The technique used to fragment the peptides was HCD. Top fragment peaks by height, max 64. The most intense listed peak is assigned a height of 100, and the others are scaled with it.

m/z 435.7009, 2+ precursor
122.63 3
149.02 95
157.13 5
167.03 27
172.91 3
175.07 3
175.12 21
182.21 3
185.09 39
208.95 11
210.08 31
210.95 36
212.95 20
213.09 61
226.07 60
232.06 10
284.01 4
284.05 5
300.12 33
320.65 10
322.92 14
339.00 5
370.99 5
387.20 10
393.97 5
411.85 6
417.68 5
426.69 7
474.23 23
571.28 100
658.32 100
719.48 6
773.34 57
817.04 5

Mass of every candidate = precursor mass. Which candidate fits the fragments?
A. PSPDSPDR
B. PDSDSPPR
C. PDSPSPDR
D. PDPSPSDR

Result: C, PDSPSPDR. Series b and y, matched ions: 5 for A, 6 for B, 8 for C and 5 for D.

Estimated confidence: confident
Peak annotations: 175.12 is y1+; 185.09 is a2+; 213.09 is b2+; 300.12 is b3+; 320.65 is y6-H2O++; 387.20 is y3+; 426.69 is precursor-H2O++; 474.23 is y4+; 571.28 is y5+; 658.32 is y6+; 773.34 is y7+